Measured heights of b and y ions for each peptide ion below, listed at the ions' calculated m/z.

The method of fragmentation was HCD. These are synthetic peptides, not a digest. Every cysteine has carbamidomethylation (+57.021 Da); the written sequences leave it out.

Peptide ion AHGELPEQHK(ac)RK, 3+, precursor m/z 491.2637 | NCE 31
[
147.113 = 1 (y1)
209.103 = 66 (b2)
266.125 = 4 (b3)
303.156 = 2 (b6^2+)
303.214 = 4 (y2)
305.693 = 6 (y4^2+)
369.722 = 8 (y5^2+)
395.167 = 5 (b4)
434.243 = 1 (y6^2+)
473.319 = 11 (y3)
482.770 = 60 (y7^2+)
508.251 = 14 (b5)
539.312 = 23 (y8^2+)
603.833 = 5 (y9^2+)
610.378 = 17 (y4)
632.344 = 100 (y10^2+)
700.873 = 3 (y11^2+)
734.347 = 4 (b7)
738.437 = 9 (y5)
862.405 = 1 (b8)
867.480 = 5 (y6)
964.532 = 19 (y7)
1077.616 = 1 (y8)
]

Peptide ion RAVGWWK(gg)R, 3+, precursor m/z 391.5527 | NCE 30
[
175.119 = 29 (y1)
228.146 = 13 (b2)
285.661 = 4 (b5^2+)
302.172 = 4 (y3^2+)
327.214 = 16 (b3)
384.235 = 100 (b4)
417.257 = 58 (y2)
570.315 = 47 (b5)
603.336 = 60 (y3)
756.394 = 3 (b6)
789.415 = 4 (y4)
846.437 = 2 (y5)
]

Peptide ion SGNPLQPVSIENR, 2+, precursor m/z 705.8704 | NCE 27
[
259.104 = 6 (b3)
289.162 = 3 (y2)
356.156 = 6 (b4)
418.204 = 3 (y3)
469.241 = 11 (b5)
471.754 = 2 (y8^2+)
531.289 = 2 (y4)
576.822 = 32 (y10^2+)
597.299 = 20 (b6)
618.321 = 7 (y5)
633.844 = 2 (y11^2+)
717.389 = 2 (y6)
814.442 = 100 (y7)
942.500 = 19 (y8)
1055.584 = 3 (y9)
1152.637 = 6 (y10)
]

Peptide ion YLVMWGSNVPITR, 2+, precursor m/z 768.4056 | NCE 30
[
175.119 = 5 (y1)
276.167 = 5 (y2)
277.155 = 88 (b2)
376.223 = 51 (b3)
389.251 = 2 (y3)
486.303 = 44 (y4)
507.264 = 8 (b4)
515.277 = 6 (y9^2+)
580.798 = 3 (y10^2+)
585.372 = 7 (y5)
693.343 = 5 (b5)
699.415 = 8 (y6)
750.364 = 3 (b6)
786.447 = 16 (y7)
843.468 = 100 (y8)
1029.548 = 72 (y9)
1050.508 = 2 (b9)
1160.588 = 52 (y10)
1259.656 = 19 (y11)
1260.645 = 10 (b11)
]

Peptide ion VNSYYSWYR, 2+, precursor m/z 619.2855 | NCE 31
[
175.119 = 18 (y1)
214.119 = 37 (b2)
301.151 = 15 (b3)
338.182 = 9 (y2)
524.262 = 13 (y3)
611.294 = 52 (y4)
774.357 = 91 (y5)
937.420 = 38 (y6)
1024.452 = 100 (y7)
1138.495 = 29 (y8)
]

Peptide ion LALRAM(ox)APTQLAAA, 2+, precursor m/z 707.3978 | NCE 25
[
161.092 = 9 (y2)
185.128 = 11 (b2)
232.129 = 6 (y3)
345.213 = 4 (y4)
471.266 = 4 (b9^2+)
473.272 = 2 (y5)
535.295 = 75 (b10^2+)
591.837 = 100 (b11^2+)
627.355 = 62 (b12^2+)
662.874 = 19 (b13^2+)
671.372 = 7 (y7)
672.386 = 7 (b6)
742.409 = 2 (y8)
743.423 = 25 (b7)
941.524 = 4 (b9)
1069.582 = 19 (b10)
1182.666 = 6 (b11)
1253.703 = 3 (b12)
]

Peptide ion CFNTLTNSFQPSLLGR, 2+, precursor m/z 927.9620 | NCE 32
[
175.119 = 12 (y1)
232.140 = 20 (y2)
308.106 = 30 (b2)
345.224 = 14 (y3)
422.149 = 24 (b3)
523.197 = 17 (b4)
642.393 = 100 (y6)
770.452 = 18 (y7)
917.520 = 26 (y8)
1004.552 = 40 (y9)
1118.595 = 41 (y10)
1219.643 = 81 (y11)
1332.727 = 27 (y12)
1433.775 = 18 (y13)
1547.818 = 13 (y14)
]